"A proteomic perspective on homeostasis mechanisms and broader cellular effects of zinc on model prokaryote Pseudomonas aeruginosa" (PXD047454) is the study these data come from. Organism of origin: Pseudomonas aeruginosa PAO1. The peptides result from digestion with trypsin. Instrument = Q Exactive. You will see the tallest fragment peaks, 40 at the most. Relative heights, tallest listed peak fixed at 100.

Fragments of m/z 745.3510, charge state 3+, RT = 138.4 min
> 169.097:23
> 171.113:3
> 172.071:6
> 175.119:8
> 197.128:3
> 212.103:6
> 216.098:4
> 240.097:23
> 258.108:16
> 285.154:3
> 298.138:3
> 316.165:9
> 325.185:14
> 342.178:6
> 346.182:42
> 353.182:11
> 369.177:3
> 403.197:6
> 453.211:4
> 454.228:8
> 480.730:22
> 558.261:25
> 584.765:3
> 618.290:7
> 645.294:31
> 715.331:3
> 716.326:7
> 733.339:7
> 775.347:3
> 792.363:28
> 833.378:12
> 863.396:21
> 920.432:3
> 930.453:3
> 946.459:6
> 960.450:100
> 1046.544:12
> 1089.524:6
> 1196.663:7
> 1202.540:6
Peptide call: EQITNFEGLNGAPAFSPDGNR [near certain, 99%]
Calculated mass: 2233.0400 Da; Mass error: -3.9 ppm; Intensity explained: 78%; Cleavages seen: 8 of 20; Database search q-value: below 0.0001; Observed mass: 2233.031 Da; Residues the ladder does not order: E1-Q2, I3-A12, P17-D18, G19-N20
Marked peaks: 169.097 (int. AP); 171.113 (int. GL); 172.071 (int. NG); 175.119 (y(1)); 216.098 (int. TN); 240.097 (b(2)-H2O); 258.108 (b(2)); 285.154 (int. GLN); 316.165 (int. PAF); 342.178 (int. GLNG); 346.182 (y(3)); 353.182 (b(3)-H2O); 403.197 (int. PAFS); 454.228 (b(4)-H2O); 480.730 (y(9)++); 558.261 (y(5)); 645.294 (y(6)); 716.326 (b(6)-NH3); 792.363 (y(7)); 863.396 (y(8)); 960.450 (y(9))